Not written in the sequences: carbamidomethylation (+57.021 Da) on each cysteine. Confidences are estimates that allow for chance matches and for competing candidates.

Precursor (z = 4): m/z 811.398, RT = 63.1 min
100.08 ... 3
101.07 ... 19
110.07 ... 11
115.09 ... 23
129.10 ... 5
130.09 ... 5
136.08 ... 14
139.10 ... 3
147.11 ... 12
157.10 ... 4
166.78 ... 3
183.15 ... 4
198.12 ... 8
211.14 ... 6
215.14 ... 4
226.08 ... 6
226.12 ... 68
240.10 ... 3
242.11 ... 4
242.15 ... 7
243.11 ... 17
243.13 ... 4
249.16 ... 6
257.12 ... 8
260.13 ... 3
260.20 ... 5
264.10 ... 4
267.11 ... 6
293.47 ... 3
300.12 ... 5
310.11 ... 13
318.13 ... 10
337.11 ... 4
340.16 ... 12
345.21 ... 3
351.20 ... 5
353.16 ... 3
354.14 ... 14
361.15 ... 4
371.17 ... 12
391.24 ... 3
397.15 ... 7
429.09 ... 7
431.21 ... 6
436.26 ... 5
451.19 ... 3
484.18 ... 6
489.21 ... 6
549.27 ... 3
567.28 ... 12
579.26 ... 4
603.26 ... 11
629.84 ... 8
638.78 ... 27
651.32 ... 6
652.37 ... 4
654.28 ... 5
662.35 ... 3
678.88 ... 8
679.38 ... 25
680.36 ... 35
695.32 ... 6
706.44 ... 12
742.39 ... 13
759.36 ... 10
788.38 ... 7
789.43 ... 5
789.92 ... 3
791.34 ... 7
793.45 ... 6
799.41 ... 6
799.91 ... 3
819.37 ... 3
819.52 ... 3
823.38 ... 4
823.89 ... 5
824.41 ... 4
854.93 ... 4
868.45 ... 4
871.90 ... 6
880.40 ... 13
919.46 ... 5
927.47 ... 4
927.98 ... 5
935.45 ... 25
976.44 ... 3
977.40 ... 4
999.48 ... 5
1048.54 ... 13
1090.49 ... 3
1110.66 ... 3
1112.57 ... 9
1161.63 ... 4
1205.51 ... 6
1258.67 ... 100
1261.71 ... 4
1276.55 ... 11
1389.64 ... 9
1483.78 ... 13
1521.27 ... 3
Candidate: [Carbamyl]-EHSSLGHADLDALQQNPQPLIFHMEMLK
Estimated probability: 99%
Formula: C141H220N40O44S2
Intensity explained: 64%
Cleavages seen: 22 of 27
Order not fixed by the main ion series: E1-H2, L5-G6, A8-D9, P17-Q18, M24-E25
Annotation: immonium Q = 101.07, immonium H = 110.07, y1-H2O = 129.10, y1-NH3 = 130.09, y1 = 147.11, int. PL-CO = 183.15, int. PQ-CO = 198.12, int. PL = 211.14, int. PQ = 226.12, int. LQ = 242.15, int. QN = 243.11, int. QQ = 257.12, y2 = 260.20, b2 = 310.11, int. QNP = 340.16, int. QQN = 371.17, y3 = 391.24, b3 = 397.15, int. PQPL = 436.26, b4 = 484.18, b9++ = 489.21, b5-H2O = 579.26, b11++ = 603.26, y10++ = 629.84, b12++ = 638.78, y5 = 651.32, b6 = 654.28, b13++ = 695.32, y12++ = 742.39, b14++ = 759.36, y6 = 788.38, b7 = 791.34, y13++ = 799.41, b15++ = 823.38, b15++ 13C = 823.89, y14-NH3++ = 854.93, b16-NH3++ = 871.90, b16++ = 880.40, y15++ = 927.47, y7 = 935.45, b9 = 977.40, y8 = 1048.54, b10 = 1090.49, y9 = 1161.63, b11 = 1205.51, y10 = 1258.67, b12 = 1276.55, b13 = 1389.64, y12 = 1483.78

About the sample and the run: Sample from Homo sapiens. Sample details: clinical group: histologically normal; time: adult; material: CD4+ T cells; extract: basic reversed-phase peptide fractionation; method: basic reversed-phase fractionation, LTQ Orbitrap Velos; fraction: 15. Digested with trypsin. Fragmentation method: HCD.